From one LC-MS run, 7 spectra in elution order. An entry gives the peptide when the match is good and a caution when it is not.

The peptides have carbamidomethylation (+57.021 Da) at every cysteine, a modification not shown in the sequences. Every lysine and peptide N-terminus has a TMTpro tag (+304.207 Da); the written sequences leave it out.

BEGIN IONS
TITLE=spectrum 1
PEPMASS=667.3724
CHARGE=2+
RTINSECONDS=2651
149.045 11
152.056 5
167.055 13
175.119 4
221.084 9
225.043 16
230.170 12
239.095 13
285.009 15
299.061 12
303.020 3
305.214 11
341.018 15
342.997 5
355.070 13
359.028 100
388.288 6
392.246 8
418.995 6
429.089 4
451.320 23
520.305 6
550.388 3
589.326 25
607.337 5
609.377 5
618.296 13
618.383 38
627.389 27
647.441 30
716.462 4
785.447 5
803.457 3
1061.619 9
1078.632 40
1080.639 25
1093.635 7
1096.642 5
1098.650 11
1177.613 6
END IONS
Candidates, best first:
#1 SAGS[Phospho]VPK	0.80
#2 SAGS[Phospho]PVK	0.15
Assignments (best match): 618.38 p-H3PO4++, 647.44 y3, 589.33 b4-H3PO4, 451.32 y1, 305.21 intact tag, 392.25 b1, 520.31 b3, 785.45 b6-H3PO4, 716.46 y4-H3PO4

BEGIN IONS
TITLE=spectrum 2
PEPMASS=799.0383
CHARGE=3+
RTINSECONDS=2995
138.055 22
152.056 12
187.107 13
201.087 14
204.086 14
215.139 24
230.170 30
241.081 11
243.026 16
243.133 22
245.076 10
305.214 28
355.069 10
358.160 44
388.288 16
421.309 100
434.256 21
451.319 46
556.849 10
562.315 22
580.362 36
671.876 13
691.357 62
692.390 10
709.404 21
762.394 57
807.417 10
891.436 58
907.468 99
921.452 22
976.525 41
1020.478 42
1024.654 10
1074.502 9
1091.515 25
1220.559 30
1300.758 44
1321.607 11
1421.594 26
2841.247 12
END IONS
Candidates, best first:
#1 EQEAEEAETPS[Phospho]TEEK	0.55
#2 EQEAEEAETPST[Phospho]EEK	0.40
Taxon: Mus musculus
Assignments (best match): 691.36 b3, 891.44 b5, 762.39 b4, 451.32 y1, 1020.48 b6, 976.53 y6-H3PO4, 580.36 y2, 1220.56 b8, 305.21 intact tag, 1091.52 b7, 562.32 b2, 434.26 b1, 709.40 y3, 201.09 int(EA), 1321.61 b9, 1074.50 y6

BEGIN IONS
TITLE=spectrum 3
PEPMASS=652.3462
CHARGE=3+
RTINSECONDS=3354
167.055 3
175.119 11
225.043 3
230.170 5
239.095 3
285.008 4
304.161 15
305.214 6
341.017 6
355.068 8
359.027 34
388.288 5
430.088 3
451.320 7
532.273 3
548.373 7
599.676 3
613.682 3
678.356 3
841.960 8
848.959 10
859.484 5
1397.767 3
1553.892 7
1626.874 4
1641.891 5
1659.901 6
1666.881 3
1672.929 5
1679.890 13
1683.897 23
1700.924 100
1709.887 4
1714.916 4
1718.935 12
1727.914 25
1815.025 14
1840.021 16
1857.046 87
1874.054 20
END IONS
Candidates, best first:
#1 RSFS[Phospho]KEVEER	0.45
#2 RS[Phospho]FSKEVEER	0.45
Taxon: Mus musculus
Assignments (best match): 304.16 y2, 175.12 y1, 841.96 b9-H3PO4++, 1553.89 b8-H3PO4, 305.21 intact tag, 532.27 y4

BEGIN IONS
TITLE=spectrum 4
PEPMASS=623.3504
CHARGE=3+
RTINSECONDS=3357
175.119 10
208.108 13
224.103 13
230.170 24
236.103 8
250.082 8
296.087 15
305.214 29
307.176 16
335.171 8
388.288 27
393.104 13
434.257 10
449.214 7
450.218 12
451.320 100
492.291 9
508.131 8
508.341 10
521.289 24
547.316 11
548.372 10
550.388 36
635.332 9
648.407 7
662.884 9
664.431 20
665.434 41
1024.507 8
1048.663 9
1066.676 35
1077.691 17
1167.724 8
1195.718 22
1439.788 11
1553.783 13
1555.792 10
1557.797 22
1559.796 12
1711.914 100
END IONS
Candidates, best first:
#1 KEVVEEAENGR	0.60
Assignments: 305.21 intact tag, 175.12 y1

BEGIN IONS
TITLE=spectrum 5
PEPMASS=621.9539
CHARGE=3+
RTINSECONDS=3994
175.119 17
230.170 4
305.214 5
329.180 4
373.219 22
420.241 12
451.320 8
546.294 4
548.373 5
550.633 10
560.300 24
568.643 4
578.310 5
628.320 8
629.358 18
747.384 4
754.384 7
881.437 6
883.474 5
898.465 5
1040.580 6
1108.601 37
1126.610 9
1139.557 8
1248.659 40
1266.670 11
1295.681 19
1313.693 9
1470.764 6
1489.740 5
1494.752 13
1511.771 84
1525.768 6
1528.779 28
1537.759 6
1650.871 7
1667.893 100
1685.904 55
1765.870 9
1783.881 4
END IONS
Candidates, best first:
#1 DAS[Phospho]PINRWS[Phospho]PTR	0.98
Molecular formula: C68[13C]7H121N21[15N]2O28P2; Matched intensity: 21%; Backbone bonds with an ion: 3 of 11
Assignments: 1108.60 y9-H3PO4, 560.30 b3-H3PO4, 373.22 y3, 175.12 y1, 420.24 b1, 628.32 y5-H3PO4, 1040.58 b7-H3PO4, 305.21 intact tag, 898.47 y7-H3PO4

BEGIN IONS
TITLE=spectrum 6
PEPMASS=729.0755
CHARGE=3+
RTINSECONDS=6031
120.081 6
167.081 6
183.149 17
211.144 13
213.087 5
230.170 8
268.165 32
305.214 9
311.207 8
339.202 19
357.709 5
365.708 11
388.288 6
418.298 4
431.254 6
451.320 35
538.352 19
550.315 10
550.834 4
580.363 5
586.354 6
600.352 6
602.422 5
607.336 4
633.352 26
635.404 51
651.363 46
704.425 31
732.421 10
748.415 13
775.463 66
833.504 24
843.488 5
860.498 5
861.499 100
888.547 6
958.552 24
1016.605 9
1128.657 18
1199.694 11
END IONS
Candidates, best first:
#1 SGTTPLPLGAIAS[Phospho]PSK	0.99
Molecular formula: C82[13C]14H164N19[15N]4O31P; Matched intensity: 85%; Backbone bonds with an ion: 10 of 15; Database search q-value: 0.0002
Assignments: 861.50 b6, 775.46 y5-H3PO4, 635.40 y3, 651.36 b4, 451.32 y1, 268.17 int(PLG), 704.43 y4-H3PO4, 633.35 b4-H2O, 833.50 a6, 958.55 b7, 538.35 y2, 339.20 int(PLGA), 1128.66 b9, 183.15 int(PL-CO), 748.42 b5, 211.14 int(PL), 1199.69 b10, 550.32 b3, 1016.61 y8-H3PO4, 305.21 intact tag, 431.25 b2-H2O, 888.55 y6-H3PO4, 843.49 b6-H2O

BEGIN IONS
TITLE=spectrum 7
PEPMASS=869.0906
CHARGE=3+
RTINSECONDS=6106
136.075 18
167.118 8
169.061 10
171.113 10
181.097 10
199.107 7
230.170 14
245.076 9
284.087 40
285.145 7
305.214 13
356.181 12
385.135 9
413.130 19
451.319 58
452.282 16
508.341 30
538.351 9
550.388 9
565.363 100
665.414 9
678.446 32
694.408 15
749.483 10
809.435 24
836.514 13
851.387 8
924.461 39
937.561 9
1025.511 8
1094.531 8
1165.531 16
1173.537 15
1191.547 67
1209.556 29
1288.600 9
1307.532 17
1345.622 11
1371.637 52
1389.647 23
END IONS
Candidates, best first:
#1 FLEDDTS[Phospho]DPTYTSALGGK	0.95
Molecular formula: C99[13C]14H176N21[15N]4O42P; Matched intensity: 58%; Backbone bonds with an ion: 13 of 17; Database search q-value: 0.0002; Taxon: Mus musculus
Assignments: 565.36 b2, 451.32 y1, 924.46 b5, 678.45 y4, 508.34 y2, 1209.56 b8-H3PO4, 809.44 b4, 136.08 imm. Y, 1307.53 b8, 452.28 b1, 694.41 b3, 836.51 y6, 305.21 intact tag, 749.48 y5, 171.11 int(LG), 181.10 int(PT-H2O), 245.08 int(ED), 937.56 y7, 1094.53 b7-H3PO4, 1025.51 b6, 199.11 int(PT)

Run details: The sample was sourced from Mus musculus. Sample details: material: chondrocytes; extract: phosphopeptide enriched (Fe-NTA); fraction: 09. Proteolysis was carried out with trypsin. Instrument for these spectra: Orbitrap Fusion Lumos.